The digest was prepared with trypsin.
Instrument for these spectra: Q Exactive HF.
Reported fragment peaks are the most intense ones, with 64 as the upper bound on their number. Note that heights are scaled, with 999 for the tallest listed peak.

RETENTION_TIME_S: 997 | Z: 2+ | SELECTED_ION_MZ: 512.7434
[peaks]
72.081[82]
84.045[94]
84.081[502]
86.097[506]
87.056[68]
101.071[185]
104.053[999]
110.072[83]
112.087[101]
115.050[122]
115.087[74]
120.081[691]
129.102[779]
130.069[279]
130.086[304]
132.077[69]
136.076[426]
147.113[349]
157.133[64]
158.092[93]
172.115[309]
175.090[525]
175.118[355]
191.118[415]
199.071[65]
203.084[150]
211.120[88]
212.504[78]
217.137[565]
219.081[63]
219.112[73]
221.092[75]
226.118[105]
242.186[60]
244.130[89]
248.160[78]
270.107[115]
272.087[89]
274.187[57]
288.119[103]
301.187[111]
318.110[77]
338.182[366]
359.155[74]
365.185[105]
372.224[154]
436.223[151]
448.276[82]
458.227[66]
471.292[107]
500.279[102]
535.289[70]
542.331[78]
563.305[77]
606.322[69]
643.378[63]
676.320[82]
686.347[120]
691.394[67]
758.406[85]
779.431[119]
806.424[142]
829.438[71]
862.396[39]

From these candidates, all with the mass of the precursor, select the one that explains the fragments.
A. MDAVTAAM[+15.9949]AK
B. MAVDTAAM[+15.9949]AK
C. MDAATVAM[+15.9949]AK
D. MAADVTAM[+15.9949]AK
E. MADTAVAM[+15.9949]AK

MADTAVAM[+15.9949]AK (E). The counts of b and y ions that match are 4 for A, 4 for B, 5 for C, 4 for D and 7 for E.

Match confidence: 99%
Assigned peaks: 147.113 = y(1) | 365.185 = y(3) | 436.223 = y(4) | 535.289 = y(5) | 606.322 = y(6) | 203.084 = b(2) | 318.110 = b(3) | 129.102 = y(1)-H2O | 130.086 = y(1)-NH3 | 301.187 = y(3)-CH4SO | 372.224 = y(4)-CH4SO | 471.292 = y(5)-CH4SO | 542.331 = y(6)-CH4SO | 643.378 = y(7)-CH4SO | 758.406 = y(8)-CH4SO | 829.438 = y(9)-CH4SO | 175.090 = a(2) | 270.107 = internal ADT-H2O | 288.119 = internal ADT | 359.155 = internal ADTA | 72.081 = imm V | 84.081 = imm K-NH3 | 104.053 = imm M